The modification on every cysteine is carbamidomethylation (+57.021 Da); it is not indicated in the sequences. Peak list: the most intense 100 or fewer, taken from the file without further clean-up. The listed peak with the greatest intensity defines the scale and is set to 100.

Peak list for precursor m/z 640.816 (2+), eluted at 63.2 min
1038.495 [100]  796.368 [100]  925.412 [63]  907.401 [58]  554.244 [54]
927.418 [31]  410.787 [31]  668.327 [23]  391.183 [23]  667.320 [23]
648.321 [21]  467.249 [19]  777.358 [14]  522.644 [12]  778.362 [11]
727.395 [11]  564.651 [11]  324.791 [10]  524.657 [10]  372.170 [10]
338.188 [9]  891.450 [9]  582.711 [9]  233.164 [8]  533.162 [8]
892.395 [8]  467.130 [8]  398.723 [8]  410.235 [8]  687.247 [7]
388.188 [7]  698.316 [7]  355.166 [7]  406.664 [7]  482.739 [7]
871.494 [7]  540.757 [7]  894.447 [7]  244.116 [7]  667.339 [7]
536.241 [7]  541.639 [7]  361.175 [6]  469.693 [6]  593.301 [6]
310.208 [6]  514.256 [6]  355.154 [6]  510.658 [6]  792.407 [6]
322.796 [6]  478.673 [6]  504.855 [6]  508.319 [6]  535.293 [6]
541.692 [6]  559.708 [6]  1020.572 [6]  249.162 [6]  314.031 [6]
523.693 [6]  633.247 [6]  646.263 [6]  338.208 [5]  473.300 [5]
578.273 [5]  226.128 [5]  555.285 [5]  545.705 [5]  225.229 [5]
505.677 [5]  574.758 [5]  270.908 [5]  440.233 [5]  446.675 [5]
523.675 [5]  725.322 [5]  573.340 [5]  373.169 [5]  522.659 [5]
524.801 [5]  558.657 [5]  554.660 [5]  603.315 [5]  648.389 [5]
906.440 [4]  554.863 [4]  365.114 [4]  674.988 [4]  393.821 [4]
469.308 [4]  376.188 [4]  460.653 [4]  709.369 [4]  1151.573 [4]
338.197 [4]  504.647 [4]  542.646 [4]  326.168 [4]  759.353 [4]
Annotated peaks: 391.183: y3, 554.244: y4, 667.339: y5, 796.368: y6, 925.412: y7, 1038.495: y8, 1151.573: y9, 727.395: b6, 373.169: y3-H2O, 536.241: y4-H2O, 907.401: y7-H2O, 338.208: b3-H2O, 467.249: b4-H2O, 709.369: b6-H2O
Ranking: {"ELLEELYEDK": 0.99}
Mods: none; Elemental formula: C57H89N11O22; Backbone bonds with an ion: 7 of 9; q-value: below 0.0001; Measured neutral mass: 1279.617 Da

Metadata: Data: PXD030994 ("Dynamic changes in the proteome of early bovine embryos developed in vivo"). Sample species: Bos taurus. Cleavage enzyme: trypsin. The data come from timsTOF Pro.